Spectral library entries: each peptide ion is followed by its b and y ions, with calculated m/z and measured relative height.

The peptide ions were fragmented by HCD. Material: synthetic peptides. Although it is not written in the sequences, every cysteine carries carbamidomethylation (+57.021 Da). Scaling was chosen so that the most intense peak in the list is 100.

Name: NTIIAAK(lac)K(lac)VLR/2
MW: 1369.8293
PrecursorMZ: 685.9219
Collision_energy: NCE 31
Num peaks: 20
175.119 37 y1
216.098 44 b2
288.203 12 y2
329.182 37 b3
387.271 5 y3
394.255 1 y5++
429.774 1 y6++
442.266 8 b4
465.293 2 y7++
513.303 2 b5
521.835 4 y8++
587.388 8 y4
784.456 1 b7
787.504 17 y5
858.541 33 y6
929.578 100 y7
984.572 2 b8
1042.662 67 y8
1155.746 11 y9
1256.794 1 y10

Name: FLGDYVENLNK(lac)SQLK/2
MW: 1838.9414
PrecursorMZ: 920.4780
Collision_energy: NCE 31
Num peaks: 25
147.113 55 y1
260.197 24 y2
261.160 60 b2
318.181 11 b3
388.255 22 y3
433.208 56 b4
475.287 45 y4
573.312 1 y9++
596.271 13 b5
675.404 18 y5
695.340 22 b6
761.891 7 y12++
789.446 67 y6
824.383 7 b7
847.425 5 b14++
902.531 27 y7
938.425 2 b8
1016.573 41 y8
1145.616 100 y9
1165.552 6 b10
1244.684 58 y10
1407.748 12 y11
1452.701 1 b12
1522.775 13 y12
1579.796 13 y13

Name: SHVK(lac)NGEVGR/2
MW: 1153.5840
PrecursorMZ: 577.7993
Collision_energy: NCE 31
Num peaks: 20
175.119 13 y1
225.098 100 b2
232.140 27 y2
324.167 40 b3
331.209 8 y3
416.220 3 y7++
460.251 2 y4
465.754 2 y8++
517.273 12 y5
524.283 8 b4
534.283 19 y9++
631.316 22 y6
638.326 4 b5
695.347 1 b6
824.390 3 b7
831.432 49 y7
923.458 2 b8
930.500 58 y8
980.480 1 b9
1067.559 1 y9

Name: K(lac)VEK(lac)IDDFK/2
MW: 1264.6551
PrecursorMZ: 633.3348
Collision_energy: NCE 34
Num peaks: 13
147.113 38 y1
294.181 60 y2
300.192 44 b2
319.163 5 y5++
409.208 14 y3
429.234 36 b3
524.235 30 y4
629.350 12 b4
637.319 39 y5
837.435 32 y6
966.478 100 y7
972.488 6 b7
1065.546 28 y8

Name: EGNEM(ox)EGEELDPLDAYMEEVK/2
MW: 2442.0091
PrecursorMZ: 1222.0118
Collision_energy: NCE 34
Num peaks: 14
147.113 18 y1
246.181 17 y2
301.114 14 b3
504.266 17 y4
635.307 29 y5
798.370 31 y6
869.398 37 y15++
869.407 37 y7
984.434 18 y8
1097.518 12 y9
1194.571 100 y10
1309.598 30 y11
1422.682 14 y12
1551.725 13 y13

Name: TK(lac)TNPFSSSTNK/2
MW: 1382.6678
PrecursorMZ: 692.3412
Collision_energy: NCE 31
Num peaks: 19
147.113 24 y1
261.156 10 y2
302.171 100 b2
312.153 9 y6++
362.203 15 y3
381.195 2 b6++
403.219 49 b3
434.214 9 y8++
517.262 9 b4
536.267 13 y5
614.314 5 b5
623.299 22 y6
641.817 7 y11++
770.368 10 y7
848.415 6 b7
867.421 78 y8
935.447 2 b8
981.464 41 y9
1082.511 76 y10

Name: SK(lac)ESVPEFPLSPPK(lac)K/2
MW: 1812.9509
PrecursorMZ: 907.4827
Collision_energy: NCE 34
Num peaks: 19
147.113 3 y1
288.155 47 b2
347.229 4 y2
417.198 31 b3
444.282 12 y3
493.289 1 y8++
504.230 10 b4
541.334 100 y4
603.298 2 b5
606.337 1 y10++
628.366 16 y5
741.451 1 y6
838.503 28 y7
985.572 11 y8
1114.614 2 y9
1211.667 80 y10
1310.735 4 y11
1397.767 6 y12
1526.810 3 y13